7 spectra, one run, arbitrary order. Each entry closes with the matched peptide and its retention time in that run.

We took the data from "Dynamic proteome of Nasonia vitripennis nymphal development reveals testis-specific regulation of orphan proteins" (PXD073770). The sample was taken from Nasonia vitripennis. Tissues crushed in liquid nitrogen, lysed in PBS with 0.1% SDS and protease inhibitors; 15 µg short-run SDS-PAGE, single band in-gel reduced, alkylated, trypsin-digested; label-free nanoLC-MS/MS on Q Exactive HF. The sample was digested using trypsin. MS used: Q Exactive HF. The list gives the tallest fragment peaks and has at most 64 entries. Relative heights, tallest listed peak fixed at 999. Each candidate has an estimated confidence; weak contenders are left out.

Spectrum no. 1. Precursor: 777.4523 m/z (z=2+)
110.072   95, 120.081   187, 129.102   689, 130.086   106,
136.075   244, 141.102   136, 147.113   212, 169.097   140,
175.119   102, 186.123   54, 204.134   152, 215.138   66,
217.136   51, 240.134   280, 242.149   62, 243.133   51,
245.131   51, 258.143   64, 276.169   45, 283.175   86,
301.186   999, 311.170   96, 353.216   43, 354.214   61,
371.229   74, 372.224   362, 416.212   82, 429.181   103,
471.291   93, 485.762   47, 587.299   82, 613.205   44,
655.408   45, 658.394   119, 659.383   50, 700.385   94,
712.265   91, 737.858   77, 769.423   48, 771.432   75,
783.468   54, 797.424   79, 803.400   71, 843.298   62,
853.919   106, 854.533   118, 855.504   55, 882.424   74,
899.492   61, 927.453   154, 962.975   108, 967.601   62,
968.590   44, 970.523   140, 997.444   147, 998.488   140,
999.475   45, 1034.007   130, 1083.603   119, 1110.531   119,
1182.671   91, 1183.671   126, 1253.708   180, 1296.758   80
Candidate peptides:
- KELSEIAQAIVAPGK	99%
Explained peaks:
110.072   95 n/a, 120.081   187 n/a, 129.102   689 y1-H2O, 130.086   106 y1-NH3,
136.075   244 n/a, 141.102   136 int. AP-CO, 147.113   212 y1, 169.097   140 int. AP,
175.119   102 n/a, 186.123   54 y2-H2O, 204.134   152 y2, 215.138   66 int. EL-CO,
217.136   51 n/a, 240.134   280 b2-H2O, 242.149   62 n/a, 243.133   51 int. EL,
245.131   51 n/a, 258.143   64 b2, 276.169   45 n/a, 283.175   86 y3-H2O,
301.186   999 y3, 311.170   96 n/a, 353.216   43 b3-H2O, 354.214   61 y4-H2O,
371.229   74 b3, 372.224   362 y4, 416.212   82 n/a, 429.181   103 n/a,
471.291   93 y5, 485.762   47 b9(2+), 587.299   82 b5, 613.205   44 n/a,
655.408   45 y7, 658.394   119 n/a, 659.383   50 n/a, 700.385   94 b6,
712.265   91 n/a, 737.858   77 n/a, 769.423   48 n/a, 771.432   75 b7,
783.468   54 y8, 797.424   79 n/a, 803.400   71 n/a, 843.298   62 n/a,
853.919   106 n/a, 854.533   118 n/a, 855.504   55 n/a, 882.424   74 n/a,
899.492   61 b8, 927.453   154 n/a, 962.975   108 n/a, 967.601   62 y10,
968.590   44 n/a, 970.523   140 b9, 997.444   147 n/a, 998.488   140 n/a,
999.475   45 n/a, 1034.007   130 n/a, 1083.603   119 b10, 1110.531   119 n/a,
1182.671   91 b11, 1183.671   126 y12, 1253.708   180 b12, 1296.758   80 y13
tR = 58.5 min

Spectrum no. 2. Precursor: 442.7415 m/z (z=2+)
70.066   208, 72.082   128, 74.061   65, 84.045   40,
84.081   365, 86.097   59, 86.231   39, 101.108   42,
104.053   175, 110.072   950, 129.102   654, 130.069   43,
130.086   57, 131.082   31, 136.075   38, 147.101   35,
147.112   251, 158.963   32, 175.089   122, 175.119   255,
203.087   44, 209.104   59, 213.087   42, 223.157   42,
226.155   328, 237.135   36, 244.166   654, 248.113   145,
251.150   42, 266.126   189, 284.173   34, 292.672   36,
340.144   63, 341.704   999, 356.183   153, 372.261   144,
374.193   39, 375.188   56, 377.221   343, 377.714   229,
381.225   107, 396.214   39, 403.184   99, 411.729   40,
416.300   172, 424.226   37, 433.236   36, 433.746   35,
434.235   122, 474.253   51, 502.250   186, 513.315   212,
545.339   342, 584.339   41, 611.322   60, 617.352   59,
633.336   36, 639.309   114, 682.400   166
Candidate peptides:
- MAHELKR	98%
Explained peaks:
70.066   208 n/a, 72.082   128 n/a, 74.061   65 n/a, 84.045   40 immonium E-H2O,
84.081   365 immonium K-NH3, 86.097   59 immonium L/I, 86.231   39 n/a, 101.108   42 immonium K,
104.053   175 immonium M, 110.072   950 immonium H, 129.102   654 n/a, 130.069   43 n/a,
130.086   57 n/a, 131.082   31 n/a, 136.075   38 n/a, 147.101   35 n/a,
147.112   251 n/a, 158.963   32 n/a, 175.089   122 a2, 175.119   255 y1,
203.087   44 b2, 209.104   59 int. AH, 213.087   42 n/a, 223.157   42 n/a,
226.155   328 n/a, 237.135   36 n/a, 244.166   654 n/a, 248.113   145 n/a,
251.150   42 n/a, 266.126   189 n/a, 284.173   34 n/a, 292.672   36 n/a,
340.144   63 b3, 341.704   999 y5(2+), 356.183   153 n/a, 372.261   144 n/a,
374.193   39 n/a, 375.188   56 n/a, 377.221   343 y6(2+), 377.714   229 n/a,
381.225   107 n/a, 396.214   39 n/a, 403.184   99 n/a, 411.729   40 n/a,
416.300   172 y3, 424.226   37 n/a, 433.236   36 n/a, 433.746   35 n/a,
434.235   122 precursor-NH3(2+), 474.253   51 n/a, 502.250   186 n/a, 513.315   212 n/a,
545.339   342 y4, 584.339   41 n/a, 611.322   60 n/a, 617.352   59 n/a,
633.336   36 n/a, 639.309   114 n/a, 682.400   166 y5
tR = 7.5 min

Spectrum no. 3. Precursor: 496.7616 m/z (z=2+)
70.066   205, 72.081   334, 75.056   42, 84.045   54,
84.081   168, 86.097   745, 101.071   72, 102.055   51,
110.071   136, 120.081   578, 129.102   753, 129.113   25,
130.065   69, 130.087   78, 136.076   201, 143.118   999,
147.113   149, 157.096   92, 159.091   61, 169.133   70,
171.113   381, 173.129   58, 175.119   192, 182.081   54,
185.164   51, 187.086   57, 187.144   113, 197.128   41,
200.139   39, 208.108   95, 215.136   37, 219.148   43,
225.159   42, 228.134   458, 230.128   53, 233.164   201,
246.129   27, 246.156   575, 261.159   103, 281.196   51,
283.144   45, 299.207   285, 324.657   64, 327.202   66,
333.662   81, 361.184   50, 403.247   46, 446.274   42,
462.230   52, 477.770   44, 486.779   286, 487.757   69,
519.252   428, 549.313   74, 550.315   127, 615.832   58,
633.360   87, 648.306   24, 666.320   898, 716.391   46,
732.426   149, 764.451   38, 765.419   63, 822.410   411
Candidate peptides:
- GIGVFGTDAR	99%
Explained peaks:
70.066   205 n/a, 72.081   334 immonium V, 75.056   42 n/a, 84.045   54 n/a,
84.081   168 n/a, 86.097   745 immonium L/I, 101.071   72 n/a, 102.055   51 n/a,
110.071   136 n/a, 120.081   578 immonium F, 129.102   753 int. GV-CO, 129.113   25 immonium R,
130.065   69 n/a, 130.087   78 n/a, 136.076   201 n/a, 143.118   999 a2,
147.113   149 n/a, 157.096   92 int. GV, 159.091   61 n/a, 169.133   70 n/a,
171.113   381 b2, 173.129   58 n/a, 175.119   192 y1, 182.081   54 n/a,
185.164   51 n/a, 187.086   57 n/a, 187.144   113 n/a, 197.128   41 n/a,
200.139   39 a3, 208.108   95 n/a, 215.136   37 n/a, 219.148   43 n/a,
225.159   42 n/a, 228.134   458 b3, 230.128   53 n/a, 233.164   201 n/a,
246.129   27 n/a, 246.156   575 y2, 261.159   103 n/a, 281.196   51 n/a,
283.144   45 n/a, 299.207   285 a4, 324.657   64 y6-H2O(2+), 327.202   66 b4,
333.662   81 y6(2+), 361.184   50 y3, 403.247   46 n/a, 446.274   42 n/a,
462.230   52 y4, 477.770   44 n/a, 486.779   286 n/a, 487.757   69 precursor-H2O(2+),
519.252   428 y5, 549.313   74 n/a, 550.315   127 n/a, 615.832   58 n/a,
633.360   87 n/a, 648.306   24 y6-H2O, 666.320   898 y6, 716.391   46 n/a,
732.426   149 n/a, 764.451   38 n/a, 765.419   63 n/a, 822.410   411 y8
tR = 49.0 min

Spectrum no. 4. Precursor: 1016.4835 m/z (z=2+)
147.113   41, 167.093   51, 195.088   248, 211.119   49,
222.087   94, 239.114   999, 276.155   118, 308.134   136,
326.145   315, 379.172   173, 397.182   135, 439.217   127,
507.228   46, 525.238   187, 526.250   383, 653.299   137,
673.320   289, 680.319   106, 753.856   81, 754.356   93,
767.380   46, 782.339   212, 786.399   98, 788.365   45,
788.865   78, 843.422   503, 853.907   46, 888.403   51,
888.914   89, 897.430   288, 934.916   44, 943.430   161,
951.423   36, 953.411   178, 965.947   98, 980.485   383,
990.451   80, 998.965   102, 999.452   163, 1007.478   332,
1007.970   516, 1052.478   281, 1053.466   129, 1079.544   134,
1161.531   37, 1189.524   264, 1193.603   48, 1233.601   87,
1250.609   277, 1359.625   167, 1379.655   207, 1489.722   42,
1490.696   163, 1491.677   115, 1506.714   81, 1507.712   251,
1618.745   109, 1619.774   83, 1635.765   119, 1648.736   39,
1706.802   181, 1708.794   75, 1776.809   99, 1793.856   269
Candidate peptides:
- THSAQQEGNVHGLFSYEK	99%
Explained peaks:
147.113   41 y1, 167.093   51 int. HG-CO, 195.088   248 int. HG, 211.119   49 a2,
222.087   94 n/a, 239.114   999 b2, 276.155   118 y2, 308.134   136 b3-H2O,
326.145   315 b3, 379.172   173 b4-H2O, 397.182   135 b4, 439.217   127 y3,
507.228   46 b5-H2O, 525.238   187 b5, 526.250   383 y4, 653.299   137 b6,
673.320   289 y5, 680.319   106 b13(2+), 753.856   81 b14(2+), 754.356   93 y13(2+),
767.380   46 n/a, 782.339   212 b7, 786.399   98 y6, 788.365   45 b15-H2O(2+),
788.865   78 b15-NH3(2+), 843.422   503 y7, 853.907   46 y15(2+), 888.403   51 y16-H2O(2+),
888.914   89 y16-NH3(2+), 897.430   288 y16(2+), 934.916   44 b17-NH3(2+), 943.430   161 b17(2+),
951.423   36 n/a, 953.411   178 b9, 965.947   98 y17(2+), 980.485   383 y8,
990.451   80 n/a, 998.965   102 n/a, 999.452   163 n/a, 1007.478   332 precursor-H2O(2+),
1007.970   516 precursor-NH3(2+), 1052.478   281 b10, 1053.466   129 n/a, 1079.544   134 y9,
1161.531   37 a11, 1189.524   264 b11, 1193.603   48 y10, 1233.601   87 y11-NH3,
1250.609   277 y11, 1359.625   167 b13, 1379.655   207 y12, 1489.722   42 y13-H2O,
1490.696   163 y13-NH3, 1491.677   115 n/a, 1506.714   81 b14, 1507.712   251 y13,
1618.745   109 y14-NH3, 1619.774   83 n/a, 1635.765   119 y14, 1648.736   39 n/a,
1706.802   181 y15, 1708.794   75 n/a, 1776.809   99 y16-NH3, 1793.856   269 y16
tR = 33.5 min

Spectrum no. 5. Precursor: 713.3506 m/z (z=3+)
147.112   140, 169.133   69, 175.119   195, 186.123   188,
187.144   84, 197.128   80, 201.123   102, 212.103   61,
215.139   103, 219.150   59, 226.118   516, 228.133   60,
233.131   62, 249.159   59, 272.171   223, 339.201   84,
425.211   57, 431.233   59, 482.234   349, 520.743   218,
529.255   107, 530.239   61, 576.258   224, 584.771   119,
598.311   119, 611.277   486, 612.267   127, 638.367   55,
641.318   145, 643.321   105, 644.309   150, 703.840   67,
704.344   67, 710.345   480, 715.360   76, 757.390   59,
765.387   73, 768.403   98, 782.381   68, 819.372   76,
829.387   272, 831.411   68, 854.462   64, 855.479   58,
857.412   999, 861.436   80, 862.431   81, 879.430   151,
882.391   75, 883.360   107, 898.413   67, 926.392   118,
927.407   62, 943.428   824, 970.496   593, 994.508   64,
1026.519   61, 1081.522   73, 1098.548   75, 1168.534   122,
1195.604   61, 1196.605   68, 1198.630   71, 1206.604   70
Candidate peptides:
- RPM(+15.99)EIADNPQLFVEGYSR	99%
Explained peaks:
147.112   140 n/a, 169.133   69 n/a, 175.119   195 y1, 186.123   188 n/a,
187.144   84 n/a, 197.128   80 n/a, 201.123   102 n/a, 212.103   61 int. NP,
215.139   103 n/a, 219.150   59 n/a, 226.118   516 int. PQ, 228.133   60 n/a,
233.131   62 n/a, 249.159   59 n/a, 272.171   223 n/a, 339.201   84 int. PQL,
425.211   57 y3, 431.233   59 n/a, 482.234   349 y4, 520.743   218 b9(2+),
529.255   107 n/a, 530.239   61 b4, 576.258   224 b10-NH3(2+), 584.771   119 b10(2+),
598.311   119 y10(2+), 611.277   486 y5, 612.267   127 n/a, 638.367   55 n/a,
641.318   145 b11(2+), 643.321   105 b5, 644.309   150 n/a, 703.840   67 y12-H2O(2+),
704.344   67 y12-H2O(2+)+i, 710.345   480 y6, 715.360   76 n/a, 757.390   59 n/a,
765.387   73 b7-CH4SO, 768.403   98 n/a, 782.381   68 n/a, 819.372   76 n/a,
829.387   272 b7, 831.411   68 n/a, 854.462   64 n/a, 855.479   58 n/a,
857.412   999 y7, 861.436   80 n/a, 862.431   81 n/a, 879.430   151 b8-CH4SO,
882.391   75 n/a, 883.360   107 n/a, 898.413   67 n/a, 926.392   118 b8-NH3,
927.407   62 n/a, 943.428   824 b8, 970.496   593 y8, 994.508   64 n/a,
1026.519   61 n/a, 1081.522   73 y9-NH3, 1098.548   75 y9, 1168.534   122 b10,
1195.604   61 y10, 1196.605   68 y10+i, 1198.630   71 n/a, 1206.604   70 n/a
tR = 60.4 min

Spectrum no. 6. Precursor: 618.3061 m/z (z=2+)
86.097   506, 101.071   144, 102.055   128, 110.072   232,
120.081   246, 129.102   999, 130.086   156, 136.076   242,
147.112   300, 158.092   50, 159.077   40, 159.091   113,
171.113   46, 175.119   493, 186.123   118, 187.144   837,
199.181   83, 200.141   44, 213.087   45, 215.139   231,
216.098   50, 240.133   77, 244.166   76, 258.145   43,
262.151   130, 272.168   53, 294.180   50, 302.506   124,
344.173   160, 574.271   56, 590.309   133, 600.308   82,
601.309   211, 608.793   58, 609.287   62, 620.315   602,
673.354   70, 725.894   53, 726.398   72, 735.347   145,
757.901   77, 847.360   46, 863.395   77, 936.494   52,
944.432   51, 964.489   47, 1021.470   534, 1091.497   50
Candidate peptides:
- TLGTQDPYGQR	99%
Explained peaks:
86.097   506 immonium L/I, 101.071   144 immonium Q, 102.055   128 n/a, 110.072   232 n/a,
120.081   246 n/a, 129.102   999 n/a, 130.086   156 n/a, 136.076   242 immonium Y,
147.112   300 n/a, 158.092   50 y1-NH3, 159.077   40 int. GT, 159.091   113 n/a,
171.113   46 int. LG, 175.119   493 y1, 186.123   118 n/a, 187.144   837 a2,
199.181   83 n/a, 200.141   44 n/a, 213.087   45 int. DP, 215.139   231 b2,
216.098   50 n/a, 240.133   77 n/a, 244.166   76 a3, 258.145   43 n/a,
262.151   130 n/a, 272.168   53 n/a, 294.180   50 n/a, 302.506   124 n/a,
344.173   160 n/a, 574.271   56 n/a, 590.309   133 n/a, 600.308   82 n/a,
601.309   211 n/a, 608.793   58 n/a, 609.287   62 n/a, 620.315   602 y5,
673.354   70 n/a, 725.894   53 n/a, 726.398   72 n/a, 735.347   145 y6,
757.901   77 n/a, 847.360   46 n/a, 863.395   77 y7, 936.494   52 n/a,
944.432   51 n/a, 964.489   47 n/a, 1021.470   534 y9, 1091.497   50 n/a
tR = 28.4 min

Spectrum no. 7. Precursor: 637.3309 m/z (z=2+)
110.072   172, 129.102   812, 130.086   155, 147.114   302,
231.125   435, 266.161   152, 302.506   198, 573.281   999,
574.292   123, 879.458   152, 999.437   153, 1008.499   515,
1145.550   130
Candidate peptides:
- KHEWESTTKK	99%
Explained peaks:
110.072   172 immonium H, 129.102   812 y1-H2O, 130.086   155 y1-NH3, 147.114   302 y1,
231.125   435 n/a, 266.161   152 b2, 302.506   198 n/a, 573.281   999 y9(2+),
574.292   123 n/a, 879.458   152 y7, 999.437   153 b8, 1008.499   515 y8,
1145.550   130 y9
tR = 6.7 min